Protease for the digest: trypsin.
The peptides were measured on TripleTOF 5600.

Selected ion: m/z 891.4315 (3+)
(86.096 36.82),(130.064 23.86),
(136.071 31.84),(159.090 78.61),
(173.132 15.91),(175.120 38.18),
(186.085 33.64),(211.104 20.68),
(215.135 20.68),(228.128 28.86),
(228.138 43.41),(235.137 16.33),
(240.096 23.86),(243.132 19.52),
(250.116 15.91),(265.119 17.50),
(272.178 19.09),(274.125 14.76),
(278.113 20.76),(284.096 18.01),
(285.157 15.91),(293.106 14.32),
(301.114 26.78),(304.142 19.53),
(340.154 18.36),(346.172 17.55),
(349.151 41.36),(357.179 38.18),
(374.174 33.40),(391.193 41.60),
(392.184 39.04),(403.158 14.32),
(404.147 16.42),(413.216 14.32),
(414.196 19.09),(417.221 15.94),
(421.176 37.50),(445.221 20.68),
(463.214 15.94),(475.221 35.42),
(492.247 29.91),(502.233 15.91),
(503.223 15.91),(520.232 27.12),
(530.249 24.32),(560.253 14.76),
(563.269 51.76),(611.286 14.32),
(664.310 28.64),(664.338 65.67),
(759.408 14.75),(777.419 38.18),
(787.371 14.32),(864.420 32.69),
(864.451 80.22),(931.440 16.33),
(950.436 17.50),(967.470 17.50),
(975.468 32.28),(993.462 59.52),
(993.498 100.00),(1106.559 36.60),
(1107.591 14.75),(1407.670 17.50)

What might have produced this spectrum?
- VQEYVANYINADWIESLTATSER (99%)

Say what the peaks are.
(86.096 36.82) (immonium L/I),(130.064 23.86) (?),
(136.071 31.84) (?),(159.090 78.61) (immonium W),
(173.132 15.91) (?),(175.120 38.18) (y1),
(186.085 33.64) (?),(211.104 20.68) (b2-17),
(215.135 20.68) (?),(228.128 28.86) (?),
(228.138 43.41) (b2),(235.137 16.33) (?),
(240.096 23.86) (?),(243.132 19.52) (?),
(250.116 15.91) (?),(265.119 17.50) (?),
(272.178 19.09) (?),(274.125 14.76) (?),
(278.113 20.76) (int(NY)),(284.096 18.01) (?),
(285.157 15.91) (int(VAN)),(293.106 14.32) (?),
(301.114 26.78) (int(NAD)),(304.142 19.53) (?),
(340.154 18.36) (b3-17),(346.172 17.55) (?),
(349.151 41.36) (int(ANY)),(357.179 38.18) (b3),
(374.174 33.40) (y3-17),(391.193 41.60) (y3),
(392.184 39.04) (int(EYV)),(403.158 14.32) (?),
(404.147 16.42) (?),(413.216 14.32) (?),
(414.196 19.09) (?),(417.221 15.94) (?),
(421.176 37.50) (int(QEY)),(445.221 20.68) (?),
(463.214 15.94) (?),(475.221 35.42) (y4-17),
(492.247 29.91) (y4),(502.233 15.91) (b4-18),
(503.223 15.91) (b4-17),(520.232 27.12) (b4),
(530.249 24.32) (?),(560.253 14.76) (?),
(563.269 51.76) (y5),(611.286 14.32) (?),
(664.310 28.64) (?),(664.338 65.67) (y6),
(759.408 14.75) (y7-18),(777.419 38.18) (y7),
(787.371 14.32) (b7-17),(864.420 32.69) (?),
(864.451 80.22) (y8),(931.440 16.33) (?),
(950.436 17.50) (b8-17),(967.470 17.50) (b8),
(975.468 32.28) (y9-18),(993.462 59.52) (?),
(993.498 100.00) (y9),(1106.559 36.60) (y10),
(1107.591 14.75) (?),(1407.670 17.50) (y12)

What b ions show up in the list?
b2, b3, b4 and b8.

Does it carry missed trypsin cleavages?
None were missed.